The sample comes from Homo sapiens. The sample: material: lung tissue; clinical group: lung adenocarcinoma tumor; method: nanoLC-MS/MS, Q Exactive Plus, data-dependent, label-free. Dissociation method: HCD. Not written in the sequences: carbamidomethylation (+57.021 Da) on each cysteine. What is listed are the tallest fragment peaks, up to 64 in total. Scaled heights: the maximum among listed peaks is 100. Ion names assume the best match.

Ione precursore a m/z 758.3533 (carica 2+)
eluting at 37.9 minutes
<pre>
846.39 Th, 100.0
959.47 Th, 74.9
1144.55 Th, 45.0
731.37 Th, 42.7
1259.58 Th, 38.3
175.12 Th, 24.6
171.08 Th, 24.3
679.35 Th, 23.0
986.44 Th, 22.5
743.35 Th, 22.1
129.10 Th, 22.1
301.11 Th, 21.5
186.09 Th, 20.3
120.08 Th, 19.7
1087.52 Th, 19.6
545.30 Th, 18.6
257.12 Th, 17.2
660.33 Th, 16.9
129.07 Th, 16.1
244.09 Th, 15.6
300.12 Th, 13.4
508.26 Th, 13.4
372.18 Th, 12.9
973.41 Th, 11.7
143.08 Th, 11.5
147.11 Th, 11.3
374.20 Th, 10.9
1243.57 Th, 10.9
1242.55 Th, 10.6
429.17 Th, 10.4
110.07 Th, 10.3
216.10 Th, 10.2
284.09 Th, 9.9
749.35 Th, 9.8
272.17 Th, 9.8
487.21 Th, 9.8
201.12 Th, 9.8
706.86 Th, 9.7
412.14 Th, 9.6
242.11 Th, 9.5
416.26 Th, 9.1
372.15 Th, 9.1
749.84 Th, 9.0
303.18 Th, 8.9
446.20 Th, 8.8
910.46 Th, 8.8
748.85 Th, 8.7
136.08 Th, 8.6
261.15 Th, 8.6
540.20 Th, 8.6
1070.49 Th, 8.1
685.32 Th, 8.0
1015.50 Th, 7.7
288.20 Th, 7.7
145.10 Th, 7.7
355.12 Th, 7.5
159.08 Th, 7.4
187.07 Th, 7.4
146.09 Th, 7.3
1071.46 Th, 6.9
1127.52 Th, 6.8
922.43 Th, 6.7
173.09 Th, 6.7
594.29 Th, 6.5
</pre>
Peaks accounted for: 175.12 (y1 +R) | 303.18 (y2 +Q) | 416.26 (y3 +L) | 545.30 (y4 +E) | 660.33 (y5 +D) | 731.37 (y6 +A) | 846.39 (y7 +D) | 959.47 (y8 +I) | 1087.52 (y9 +Q) | 1144.55 (y10 +G) | 1259.58 (y11 +D) | 129.07 (b2 +AG) | 257.12 (b3 +Q) | 372.15 (b4 +D) | 429.17 (b5 +G) | 1127.52 (y10-NH3) | 1242.55 (y11-NH3) | 685.32 (y12-H2O^2) | 355.12 (b4-NH3) | 412.14 (b5-NH3) | 540.20 (b6-NH3) | 749.84 (precursor-NH3^2) | 159.08 (internal-DA-CO) | 186.09 (internal-GQ) | 187.07 (internal-DA) | 216.10 (internal-QD-CO) | 244.09 (internal-QD) | 301.11 (internal-GQD) | 1243.57 (y11-NH3+i)
Matches:
1) AGQDGQIDADELQR, very high, 99%
Modified residues: none
Theoretical neutral mass: 1514.6961 Da
Observed mass: 1514.692 Da
Stretches of unproven order: A1-G2